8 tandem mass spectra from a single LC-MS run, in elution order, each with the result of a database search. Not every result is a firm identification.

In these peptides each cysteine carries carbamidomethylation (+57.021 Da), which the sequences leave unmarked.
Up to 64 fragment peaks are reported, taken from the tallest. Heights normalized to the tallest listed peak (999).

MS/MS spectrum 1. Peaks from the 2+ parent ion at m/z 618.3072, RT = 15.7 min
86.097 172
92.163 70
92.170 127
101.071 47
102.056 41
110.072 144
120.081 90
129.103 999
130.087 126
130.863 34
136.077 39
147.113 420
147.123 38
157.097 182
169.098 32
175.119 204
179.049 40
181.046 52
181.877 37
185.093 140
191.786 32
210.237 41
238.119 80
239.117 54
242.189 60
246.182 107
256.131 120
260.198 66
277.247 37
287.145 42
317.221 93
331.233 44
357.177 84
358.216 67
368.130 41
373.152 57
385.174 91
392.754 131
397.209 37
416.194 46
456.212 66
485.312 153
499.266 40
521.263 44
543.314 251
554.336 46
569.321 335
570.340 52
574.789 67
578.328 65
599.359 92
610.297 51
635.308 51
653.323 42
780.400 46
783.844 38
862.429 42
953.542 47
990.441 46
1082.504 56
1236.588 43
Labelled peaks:
- y1, 147.11
- y2, 246.18
- y3, 317.22
- y5, 485.31
- y7, 780.40
- y11^2+, 574.79
- b2, 185.09
- b3, 256.13
- b4, 385.17
- b5, 456.21
- b10, 990.44
- y1-H2O, 129.10
- y1-NH3, 130.09
- y6-H3PO4, 554.34
- y10-H3PO4, 953.54
- b3-H2O, 238.12
- b7-H3PO4, 653.32
- a2, 157.10
- a4, 357.18
- prec-H3PO4^2+, 569.32
- Imm-E, 102.06
Hits:
- SPAEAKS(+79.97)PAAVK - 99%
Mods: phosphorylation on S7
Backbone bonds with an ion: 9 of 11
Taxon: Mus musculus
Neutral mass: 1234.600 Da

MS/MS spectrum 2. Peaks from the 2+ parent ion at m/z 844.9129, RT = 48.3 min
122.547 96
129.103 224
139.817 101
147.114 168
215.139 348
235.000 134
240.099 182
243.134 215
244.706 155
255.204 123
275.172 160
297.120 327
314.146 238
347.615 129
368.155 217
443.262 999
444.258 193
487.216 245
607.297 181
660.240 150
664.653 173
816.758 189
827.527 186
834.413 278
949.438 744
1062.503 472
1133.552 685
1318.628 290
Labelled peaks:
- y1, 147.11
- y2, 275.17
- y4, 443.26
- y7, 834.41
- y8, 949.44
- y9, 1062.50
- y10, 1133.55
- y12, 1318.63
- b2, 243.13
- y1-H2O, 129.10
- a2, 215.14
- QGQ internal, 314.15
Hits:
- LEQGQAIDDLM(+31.99)PAQK - 85%
- other - 15%
Mods: dioxidation on M11
Backbone bonds with an ion: 9 of 14
Taxon: Mus musculus
Neutral mass: 1687.811 Da

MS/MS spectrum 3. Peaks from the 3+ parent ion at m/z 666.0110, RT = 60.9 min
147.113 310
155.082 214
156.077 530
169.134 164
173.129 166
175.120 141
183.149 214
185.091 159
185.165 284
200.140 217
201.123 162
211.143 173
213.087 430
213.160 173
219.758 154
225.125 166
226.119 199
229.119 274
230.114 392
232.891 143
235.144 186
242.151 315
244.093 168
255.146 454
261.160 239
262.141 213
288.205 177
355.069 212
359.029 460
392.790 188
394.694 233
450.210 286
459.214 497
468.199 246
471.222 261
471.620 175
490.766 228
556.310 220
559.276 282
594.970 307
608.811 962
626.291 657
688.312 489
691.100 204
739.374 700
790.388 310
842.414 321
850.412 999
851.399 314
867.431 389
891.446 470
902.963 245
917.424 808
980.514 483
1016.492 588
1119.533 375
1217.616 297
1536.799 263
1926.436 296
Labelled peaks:
- y1, 156.08
- y2, 255.15
- y5, 626.29
- y6, 739.37
- y7, 867.43
- y8, 980.51
- y8^2+, 490.77
- b5, 559.28
- b6, 688.31
- b8, 917.42
- b8^2+, 459.21
- b9, 1016.49
- y7-NH3, 850.41
- b8-H2O^2+, 450.21
- NEQV internal, 471.22
Hits:
- SDKDLETQVIQLNEQVH - 99%
Mods: none
Backbone bonds with an ion: 9 of 16
Taxon: Mus musculus
Neutral mass: 1995.011 Da

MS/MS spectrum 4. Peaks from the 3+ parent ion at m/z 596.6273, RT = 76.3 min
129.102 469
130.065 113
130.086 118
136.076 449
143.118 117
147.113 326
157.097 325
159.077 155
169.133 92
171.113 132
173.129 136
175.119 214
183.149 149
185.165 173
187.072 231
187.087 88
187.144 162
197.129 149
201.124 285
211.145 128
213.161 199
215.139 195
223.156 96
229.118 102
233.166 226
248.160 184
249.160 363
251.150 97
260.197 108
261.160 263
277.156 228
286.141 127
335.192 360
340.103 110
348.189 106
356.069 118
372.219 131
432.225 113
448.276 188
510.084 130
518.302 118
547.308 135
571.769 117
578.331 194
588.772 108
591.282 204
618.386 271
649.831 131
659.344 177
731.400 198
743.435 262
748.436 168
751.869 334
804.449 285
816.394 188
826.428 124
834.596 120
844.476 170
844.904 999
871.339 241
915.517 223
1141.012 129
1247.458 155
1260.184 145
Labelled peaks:
- y1, 147.11
- y2, 248.16
- y3, 335.19
- y4, 448.28
- y6, 618.39
- y8, 804.45
- y12^2+, 649.83
- y14^2+, 751.87
- y15^2+, 816.39
- y16^2+, 844.90
- b2, 157.10
- b3, 286.14
- b8, 871.34
- y1-NH3, 130.09
- a2, 129.10
Hits:
- VGEGFEETLGEAVISTK plus a sodium ion in place of a proton (+21.982 Da), site not determined - 60%
- VGEGFEETLGEAVLSTK and a sodium ion in place of a proton (+21.982 Da), position not fixed by the fragments - 30%
Neutral mass: 1786.860 Da

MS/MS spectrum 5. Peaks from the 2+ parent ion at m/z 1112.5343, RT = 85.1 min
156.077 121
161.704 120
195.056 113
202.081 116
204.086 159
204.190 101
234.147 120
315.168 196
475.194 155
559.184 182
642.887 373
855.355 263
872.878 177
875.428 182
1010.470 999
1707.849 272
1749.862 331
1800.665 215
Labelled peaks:
- y1, 156.08
- y4, 559.18
- y8, 1010.47
- y16, 1749.86
- y16^2+, 875.43
- b2, 202.08
- b3, 315.17
- b4, 475.19
Hits:
- NSLCPSGGNILTPLLQQDCH - 90%
Mods: only the fixed ones
Backbone bonds with an ion: 6 of 19
Taxon: Mus musculus
Neutral mass: 2223.054 Da

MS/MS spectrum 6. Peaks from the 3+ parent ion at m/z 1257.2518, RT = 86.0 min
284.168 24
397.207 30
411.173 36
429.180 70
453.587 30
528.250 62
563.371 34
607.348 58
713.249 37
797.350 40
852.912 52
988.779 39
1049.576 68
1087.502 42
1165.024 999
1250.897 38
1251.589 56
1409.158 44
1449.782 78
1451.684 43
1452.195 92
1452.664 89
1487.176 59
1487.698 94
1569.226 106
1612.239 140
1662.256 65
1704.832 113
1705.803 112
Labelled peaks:
- y5, 607.35
- y14, 1704.83
- y14^2+, 852.91
- y24^2+, 1451.68
- y27^2+, 1612.24
- b25^2+, 1452.66
- b4-H2O, 429.18
- b5-H2O, 528.25
- y24^2+ isotope, 1452.20
Hits:
- EVMSVSYASTNLEWLHGCPPPYHTFEEPTYVK picked at isotope +1 - 15%
- EVMSVSYASTN(+0.98)LEWLHGCPPPYHTFEEPTYVK - 15%
- other - 70%
Neutral mass: 3768.734 Da (M+1 peak)

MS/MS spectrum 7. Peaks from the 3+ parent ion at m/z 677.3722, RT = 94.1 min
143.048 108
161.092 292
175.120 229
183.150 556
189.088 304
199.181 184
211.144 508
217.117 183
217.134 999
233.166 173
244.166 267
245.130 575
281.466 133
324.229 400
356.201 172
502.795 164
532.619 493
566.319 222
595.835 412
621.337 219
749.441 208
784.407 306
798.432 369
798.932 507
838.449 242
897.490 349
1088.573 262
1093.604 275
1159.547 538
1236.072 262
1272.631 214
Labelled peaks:
- y1, 175.12
- y5, 621.34
- y6, 784.41
- y7, 897.49
- y9, 1093.60
- y10^2+, 595.84
- b2, 211.14
- b7, 838.45
- b10^2+, 566.32
- a2, 183.15
Hits:
- LPKPELCPPVLYTLMTR picked at isotope +2 - 90%
Mods: only the fixed ones
Backbone bonds with an ion: 7 of 16
Taxon: Mus musculus
Neutral mass: 2029.095 Da (M+2 peak)

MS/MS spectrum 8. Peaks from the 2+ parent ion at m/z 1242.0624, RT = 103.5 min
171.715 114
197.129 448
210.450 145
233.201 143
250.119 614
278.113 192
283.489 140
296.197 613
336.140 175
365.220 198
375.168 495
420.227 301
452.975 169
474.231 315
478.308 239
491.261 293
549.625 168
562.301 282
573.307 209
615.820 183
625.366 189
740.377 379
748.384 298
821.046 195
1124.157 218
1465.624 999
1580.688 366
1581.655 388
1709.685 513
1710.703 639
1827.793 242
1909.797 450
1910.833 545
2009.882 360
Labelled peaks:
- y3, 420.23
- y4, 491.26
- y5, 562.30
- y6, 748.38
- y13, 1581.66
- y14, 1710.70
- y16, 1910.83
- y17, 2009.88
- b2, 278.11
- b3, 375.17
- b4, 474.23
- b5, 573.31
- a2, 250.12
- PV internal, 197.13
- PVV internal, 296.20
Hits:
- NYPVVSIEDPFDQ(+0.98)DDWAAWSK - 40%
- other - 60%
Neutral mass: 2482.110 Da

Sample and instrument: The sample was taken from Mus musculus. The study tests a simple gas-curtain device (NanoBlow) that keeps contaminant ions out of the mass spectrometer inlet during nanoLC-MS. A mouse brain tryptic digest was injected repeatedly at two peptide loads to follow contaminant build-up and peptide identifications over many injections. Protease: trypsin. Instrument and fragmentation method: Q Exactive, HCD.